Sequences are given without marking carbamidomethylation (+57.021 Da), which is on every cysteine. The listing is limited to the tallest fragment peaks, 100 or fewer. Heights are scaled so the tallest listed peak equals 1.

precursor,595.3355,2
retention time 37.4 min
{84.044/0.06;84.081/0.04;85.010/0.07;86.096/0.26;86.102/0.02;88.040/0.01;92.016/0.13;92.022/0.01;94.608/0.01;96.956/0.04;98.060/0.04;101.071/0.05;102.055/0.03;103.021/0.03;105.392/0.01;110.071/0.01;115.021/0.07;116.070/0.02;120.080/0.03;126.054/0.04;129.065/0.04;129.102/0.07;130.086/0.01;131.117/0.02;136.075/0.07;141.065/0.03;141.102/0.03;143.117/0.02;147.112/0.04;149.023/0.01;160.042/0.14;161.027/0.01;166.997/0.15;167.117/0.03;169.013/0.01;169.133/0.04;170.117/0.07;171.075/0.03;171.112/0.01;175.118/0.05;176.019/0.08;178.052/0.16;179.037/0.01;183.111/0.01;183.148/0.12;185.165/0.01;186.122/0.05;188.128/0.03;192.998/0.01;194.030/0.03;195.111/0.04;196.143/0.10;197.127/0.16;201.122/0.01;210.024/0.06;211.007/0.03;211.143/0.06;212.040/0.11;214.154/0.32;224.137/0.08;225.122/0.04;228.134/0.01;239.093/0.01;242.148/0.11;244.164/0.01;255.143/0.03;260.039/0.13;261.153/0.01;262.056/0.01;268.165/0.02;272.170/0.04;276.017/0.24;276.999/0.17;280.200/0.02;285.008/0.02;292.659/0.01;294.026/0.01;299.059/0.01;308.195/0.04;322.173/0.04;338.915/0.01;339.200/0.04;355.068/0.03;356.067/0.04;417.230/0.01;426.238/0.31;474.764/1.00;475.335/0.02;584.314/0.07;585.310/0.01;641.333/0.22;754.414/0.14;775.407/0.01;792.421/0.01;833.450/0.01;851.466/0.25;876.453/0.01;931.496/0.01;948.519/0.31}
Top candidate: QLPPLGPTNPR
Estimated probability: 0.99
Precursor error: -4.2 ppm
Bonds covered: 7 of 10
Order not fixed by the main ion series: Q1-L2, P7-N9
Fragment ions: Q-NH3 immonium at 84.044 | L/I immonium at 86.096 | a1 at 101.071 | LG-CO internal at 143.117 | PP-CO internal at 167.117 | LG internal at 171.112 | y1 at 175.118 | LP-CO internal at 183.148 | PP internal at 195.111 | LP internal at 211.143 | a2 at 214.154 | b2-H2O at 224.137 | b2-NH3 at 225.122 | b2 at 242.148 | y2-NH3 at 255.143 | PLG internal at 268.165 | y2 at 272.170 | y5++ at 292.659 | LPP internal at 308.195 | b3-NH3 at 322.173 | b3 at 339.200 | y8-H2O++ at 417.230 | y8++ at 426.238 | y9++ at 474.764 | y5 at 584.314 | y6 at 641.333 | y7 at 754.414 | y8-H2O at 833.450 | y8 at 851.466 | y9-NH3 at 931.496 | y9 at 948.519

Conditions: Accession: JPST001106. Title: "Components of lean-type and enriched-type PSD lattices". Proteins were proteolysed with trypsin. Setup: Q Exactive, HCD.